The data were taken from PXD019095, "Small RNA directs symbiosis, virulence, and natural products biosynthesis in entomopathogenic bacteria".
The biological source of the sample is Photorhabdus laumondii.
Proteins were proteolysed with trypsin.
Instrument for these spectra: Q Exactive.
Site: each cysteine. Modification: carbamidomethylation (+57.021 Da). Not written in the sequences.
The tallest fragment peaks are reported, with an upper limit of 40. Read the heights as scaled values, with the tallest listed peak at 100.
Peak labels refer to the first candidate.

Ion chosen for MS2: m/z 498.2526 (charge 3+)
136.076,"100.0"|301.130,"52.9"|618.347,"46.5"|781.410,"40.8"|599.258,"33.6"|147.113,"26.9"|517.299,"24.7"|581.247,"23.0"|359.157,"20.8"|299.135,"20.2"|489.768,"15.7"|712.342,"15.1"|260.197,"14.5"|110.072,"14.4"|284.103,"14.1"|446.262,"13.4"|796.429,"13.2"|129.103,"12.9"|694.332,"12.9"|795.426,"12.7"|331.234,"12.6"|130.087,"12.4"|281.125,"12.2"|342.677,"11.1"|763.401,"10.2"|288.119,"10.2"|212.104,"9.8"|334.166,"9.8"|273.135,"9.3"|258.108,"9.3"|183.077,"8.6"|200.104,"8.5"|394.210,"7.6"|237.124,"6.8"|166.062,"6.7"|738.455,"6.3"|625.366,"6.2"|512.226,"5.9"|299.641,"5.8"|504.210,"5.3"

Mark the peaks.
147.11: y1 +K
260.20: y2 +I
331.23: y3 +A
446.26: y4 +D
517.30: y5 +A
618.35: y6 +T
781.41: y7 +Y
301.13: b2 +YH
512.23: b4 +PN
599.26: b5 +S
712.34: b6 +L
129.10: y1-H2O
130.09: y1-NH3
763.40: y7-H2O
581.25: b5-H2O
694.33: b6-H2O
273.14: a2
212.10: internal PN
258.11: internal ADA
281.13: internal PNS-H2O
288.12: internal TAD
299.14: internal PNS
359.16: internal TADA
110.07: H immonium
136.08: Y immonium

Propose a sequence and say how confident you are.
1) YHPNSLYTADAIK 99%

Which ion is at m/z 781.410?
m/z 781.410 is labelled y7, which refers to the last 7 residues (YTADAIK), charge 1+.